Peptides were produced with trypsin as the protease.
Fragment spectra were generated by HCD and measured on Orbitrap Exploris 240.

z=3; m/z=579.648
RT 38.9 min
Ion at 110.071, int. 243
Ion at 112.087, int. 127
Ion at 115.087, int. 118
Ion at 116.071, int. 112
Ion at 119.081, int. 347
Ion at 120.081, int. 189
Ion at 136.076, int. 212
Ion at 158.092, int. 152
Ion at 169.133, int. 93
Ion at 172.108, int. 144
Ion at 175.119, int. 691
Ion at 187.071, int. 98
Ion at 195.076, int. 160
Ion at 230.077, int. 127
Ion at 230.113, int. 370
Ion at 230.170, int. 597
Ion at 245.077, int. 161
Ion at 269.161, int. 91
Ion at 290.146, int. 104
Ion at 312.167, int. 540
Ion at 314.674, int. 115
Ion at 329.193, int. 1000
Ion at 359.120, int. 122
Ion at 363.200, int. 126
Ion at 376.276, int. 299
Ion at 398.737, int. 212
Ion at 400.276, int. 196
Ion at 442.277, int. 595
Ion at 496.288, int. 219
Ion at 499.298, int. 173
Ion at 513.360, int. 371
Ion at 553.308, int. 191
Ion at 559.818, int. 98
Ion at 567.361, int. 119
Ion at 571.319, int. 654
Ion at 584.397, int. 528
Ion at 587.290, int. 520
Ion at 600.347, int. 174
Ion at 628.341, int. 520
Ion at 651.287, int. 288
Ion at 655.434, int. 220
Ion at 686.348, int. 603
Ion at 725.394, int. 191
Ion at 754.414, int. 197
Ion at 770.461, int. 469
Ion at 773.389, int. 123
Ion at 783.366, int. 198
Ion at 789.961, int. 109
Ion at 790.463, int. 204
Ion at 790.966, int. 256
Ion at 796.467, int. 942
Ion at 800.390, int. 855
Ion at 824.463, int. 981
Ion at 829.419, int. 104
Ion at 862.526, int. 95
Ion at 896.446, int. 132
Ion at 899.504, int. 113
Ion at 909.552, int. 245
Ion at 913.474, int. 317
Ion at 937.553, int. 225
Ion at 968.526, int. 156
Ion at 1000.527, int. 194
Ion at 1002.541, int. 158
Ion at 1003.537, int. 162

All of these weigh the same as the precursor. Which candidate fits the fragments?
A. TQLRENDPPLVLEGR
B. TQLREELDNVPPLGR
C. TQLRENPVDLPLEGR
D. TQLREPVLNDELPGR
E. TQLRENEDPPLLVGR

TQLREPVLNDELPGR, listed as D. Totals of matched b and y ions: 6 for A, 7 for B, 7 for C, 16 for D and 6 for E.

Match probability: 0.99
Ion assignments: y(1) +R (175.119) | y(3) +PG (329.193) | y(4) +L (442.277) | y(5) +E (571.319) | y(6) +D (686.348) | y(7) +N (800.390) | y(8) +L (913.474) | y(13)++ (754.414) | b(2) +TQ (230.113) | b(4) +LR (499.298) | b(5) +E (628.341) | b(5)++ (314.674) | b(6) +P (725.394) | b(6)++ (363.200) | b(7) +V (824.463) | b(8) +L (937.553) | y(1)-NH3 (158.092) | y(3)-NH3 (312.167) | y(5)-H2O (553.308) | y(7)-NH3 (783.366) | y(8)-NH3 (896.446) | a(5) (600.347) | a(7) (796.467) | a(8) (909.552) | internal ND (230.077) | internal DE (245.077) | internal NDE (359.120) | internal LREP (496.288) | immonium R-NH3 (112.087)